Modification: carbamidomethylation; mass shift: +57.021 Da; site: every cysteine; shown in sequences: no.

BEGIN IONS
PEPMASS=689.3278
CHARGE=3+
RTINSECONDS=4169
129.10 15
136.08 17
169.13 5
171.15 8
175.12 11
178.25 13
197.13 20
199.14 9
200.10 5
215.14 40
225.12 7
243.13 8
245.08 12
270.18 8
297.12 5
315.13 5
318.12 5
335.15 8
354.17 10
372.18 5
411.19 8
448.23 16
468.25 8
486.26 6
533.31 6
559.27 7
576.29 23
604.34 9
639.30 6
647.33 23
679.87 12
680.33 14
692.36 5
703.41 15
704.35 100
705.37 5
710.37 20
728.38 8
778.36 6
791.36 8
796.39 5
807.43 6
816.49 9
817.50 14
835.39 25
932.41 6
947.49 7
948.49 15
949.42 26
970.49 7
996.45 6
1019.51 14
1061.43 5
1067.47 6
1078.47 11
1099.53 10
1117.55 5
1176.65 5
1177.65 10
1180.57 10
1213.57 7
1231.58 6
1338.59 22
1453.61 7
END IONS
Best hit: EIELKDPYENMGAQLCR
Certainty: very high
Modifications: only the fixed ones | Formula: C87H140N24O30S2 | Calculated monoisotopic mass: 2064.9609 Da | Share of listed intensity explained: 56% | Observed mass: 2064.962 Da
Identified fragments: Y immonium at 136.08, y(1) at 175.12, a(2) at 215.14, b(2)-H2O at 225.12, b(2) at 243.13, y(2)-NH3 at 318.12, y(2) at 335.15, b(3)-H2O at 354.17, b(3) at 372.18, y(3) at 448.23, b(9)^2 at 559.27, y(4) at 576.29, y(5) at 647.33, y(6) at 704.35, b(6)-H2O at 710.37, b(6) at 728.38, y(13)^2 at 791.36, b(7)-H2O at 807.43, y(7) at 835.39, y(8)-NH3 at 932.41, b(8)-H2O at 970.49, y(9) at 1078.47, b(9)-H2O at 1099.53, b(9) at 1117.55, b(10)-H2O at 1213.57, b(10) at 1231.58, y(11) at 1338.59, y(12) at 1453.61
Apparently also in the isolation window: QADLMIVAGTVTR (2+), giving b(2) at 200.10, b(3) at 315.13, y(6) at 604.34, y(7) at 703.41, y(8) at 816.49

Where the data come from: In terms of species, the sample is from Moorella thermoacetica ATCC 39073. Conditions of this sample: strain: ATCC 39073. Enzyme: trypsin. Which instrument and fragmentation? Orbitrap Fusion Lumos and HCD.